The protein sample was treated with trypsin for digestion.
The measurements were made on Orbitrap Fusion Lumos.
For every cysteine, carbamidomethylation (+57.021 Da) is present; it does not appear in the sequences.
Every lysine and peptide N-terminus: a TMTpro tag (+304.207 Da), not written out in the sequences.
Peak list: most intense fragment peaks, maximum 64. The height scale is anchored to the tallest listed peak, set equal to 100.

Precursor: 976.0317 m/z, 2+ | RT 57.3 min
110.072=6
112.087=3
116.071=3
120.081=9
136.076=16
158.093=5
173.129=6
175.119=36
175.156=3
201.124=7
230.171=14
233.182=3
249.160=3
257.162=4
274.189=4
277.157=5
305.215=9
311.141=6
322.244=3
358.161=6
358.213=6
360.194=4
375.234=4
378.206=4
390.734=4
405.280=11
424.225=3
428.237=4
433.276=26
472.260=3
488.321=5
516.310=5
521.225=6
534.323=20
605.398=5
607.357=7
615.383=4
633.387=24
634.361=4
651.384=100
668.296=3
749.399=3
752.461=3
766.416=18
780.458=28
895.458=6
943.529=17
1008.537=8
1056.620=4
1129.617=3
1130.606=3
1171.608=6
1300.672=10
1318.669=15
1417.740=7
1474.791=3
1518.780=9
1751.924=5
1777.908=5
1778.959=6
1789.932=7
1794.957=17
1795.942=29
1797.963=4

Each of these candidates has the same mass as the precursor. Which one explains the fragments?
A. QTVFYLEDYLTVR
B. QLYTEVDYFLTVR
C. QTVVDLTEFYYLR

Answer: A

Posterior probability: 99%
Peak labels:
* 112.087 = imm(R-NH3)
* 120.081 = imm(F)
* 136.076 = imm(Y)
* 158.093 = y1-NH3
* 173.129 = int. TV-CO
* 175.119 = y1
* 201.124 = int. TV
* 249.160 = int. YL-CO
* 257.162 = y2-NH3
* 274.189 = y2
* 277.157 = int. YL
* 305.215 = whole tag
* 311.141 = int. FY
* 358.161 = int. LED
* 358.213 = y3-NH3
* 360.194 = int. YLT-H2O
* 375.234 = y3
* 378.206 = int. YLT
* 405.280 = a1
* 424.225 = int. FYL
* 433.276 = b1
* 488.321 = y4
* 516.310 = b2-H2O
* 521.225 = int. YLED
* 534.323 = b2
* 605.398 = a3
* 615.383 = b3-H2O
* 633.387 = b3
* 634.361 = y5-NH3
* 651.384 = y5
* 752.461 = a4
* 766.416 = y6
* 780.458 = b4
* 895.458 = y7
* 943.529 = b5
* 1008.537 = y8
* 1056.620 = b6
* 1171.608 = y9
* 1300.672 = b8
* 1318.669 = y10
* 1417.740 = y11
* 1518.780 = y12